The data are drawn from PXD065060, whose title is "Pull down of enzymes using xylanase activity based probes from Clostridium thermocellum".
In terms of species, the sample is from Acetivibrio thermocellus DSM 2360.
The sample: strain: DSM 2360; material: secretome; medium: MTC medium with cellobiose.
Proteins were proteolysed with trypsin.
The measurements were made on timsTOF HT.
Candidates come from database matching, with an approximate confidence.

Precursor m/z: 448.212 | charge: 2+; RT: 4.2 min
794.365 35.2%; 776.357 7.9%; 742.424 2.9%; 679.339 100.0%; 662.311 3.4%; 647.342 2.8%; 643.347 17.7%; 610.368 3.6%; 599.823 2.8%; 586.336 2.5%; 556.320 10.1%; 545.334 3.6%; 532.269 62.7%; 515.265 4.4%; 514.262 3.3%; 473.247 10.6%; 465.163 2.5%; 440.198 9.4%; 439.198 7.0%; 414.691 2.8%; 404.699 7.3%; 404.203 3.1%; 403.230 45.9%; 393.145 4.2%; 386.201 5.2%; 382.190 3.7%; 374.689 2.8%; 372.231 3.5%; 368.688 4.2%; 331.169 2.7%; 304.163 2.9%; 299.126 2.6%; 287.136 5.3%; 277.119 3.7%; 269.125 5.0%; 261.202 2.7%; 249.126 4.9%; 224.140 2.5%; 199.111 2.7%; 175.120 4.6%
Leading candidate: TDFEVER (0.99)
PTMs: none
Molecular formula: C38H58N10O15
Calculated mass: 894.4083 Da
Explained intensity: 70%
Cleavages seen: 6 of 6
Source protein: Ig domain protein (Cthe_2348, A3DHX1)
Location: 848-854
Peak assignments: 679.339 is y5, 532.269 is y4, 403.230 is y3, 794.365 is y6, 776.357 is y6-H2O, 439.198 is prec-H2O 2+, 287.136 is y2-NH3, 386.201 is y3-NH3, 175.120 is y1, 277.119 is internal-FE, 662.311 is y5-NH3, 514.262 is y4-H2O, 304.163 is y2, 331.169 is y5-H2O 2+